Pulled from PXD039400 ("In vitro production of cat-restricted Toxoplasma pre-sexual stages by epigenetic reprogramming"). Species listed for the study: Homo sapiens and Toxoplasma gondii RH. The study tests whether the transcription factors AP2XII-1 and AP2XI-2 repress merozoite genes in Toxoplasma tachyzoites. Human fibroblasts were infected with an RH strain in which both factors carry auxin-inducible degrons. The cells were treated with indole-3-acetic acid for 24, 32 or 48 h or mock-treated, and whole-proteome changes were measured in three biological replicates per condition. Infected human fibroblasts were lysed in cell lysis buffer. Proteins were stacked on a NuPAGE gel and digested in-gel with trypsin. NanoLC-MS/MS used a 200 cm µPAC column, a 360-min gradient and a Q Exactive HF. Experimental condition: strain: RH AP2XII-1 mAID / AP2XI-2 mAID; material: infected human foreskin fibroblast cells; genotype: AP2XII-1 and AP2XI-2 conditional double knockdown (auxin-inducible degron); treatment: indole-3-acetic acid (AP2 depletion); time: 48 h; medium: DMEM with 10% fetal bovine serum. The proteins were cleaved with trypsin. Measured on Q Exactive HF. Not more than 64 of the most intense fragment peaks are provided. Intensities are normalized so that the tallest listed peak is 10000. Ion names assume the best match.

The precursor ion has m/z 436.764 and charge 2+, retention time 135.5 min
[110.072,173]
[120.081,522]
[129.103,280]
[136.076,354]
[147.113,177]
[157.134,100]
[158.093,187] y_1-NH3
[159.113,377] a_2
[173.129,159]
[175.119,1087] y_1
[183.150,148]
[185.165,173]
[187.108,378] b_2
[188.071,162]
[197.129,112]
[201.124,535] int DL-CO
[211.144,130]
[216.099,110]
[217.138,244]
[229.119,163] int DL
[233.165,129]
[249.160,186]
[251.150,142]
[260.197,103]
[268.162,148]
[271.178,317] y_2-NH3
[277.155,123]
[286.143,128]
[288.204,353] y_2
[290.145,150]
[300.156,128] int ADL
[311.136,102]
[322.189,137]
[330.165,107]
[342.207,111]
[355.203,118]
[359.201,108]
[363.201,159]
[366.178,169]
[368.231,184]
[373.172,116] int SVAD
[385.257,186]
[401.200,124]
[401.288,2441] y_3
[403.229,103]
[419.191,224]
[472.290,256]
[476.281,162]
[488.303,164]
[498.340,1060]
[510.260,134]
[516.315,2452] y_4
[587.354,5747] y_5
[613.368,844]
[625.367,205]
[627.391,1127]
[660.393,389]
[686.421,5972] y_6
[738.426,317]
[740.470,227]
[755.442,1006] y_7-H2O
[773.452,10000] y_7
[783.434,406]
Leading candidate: VSVADLLR (secure, 99%)
PTMs: none
Intensity explained: 74%
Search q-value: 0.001
Observed mass: 871.513 Da
Stretches of unproven order: none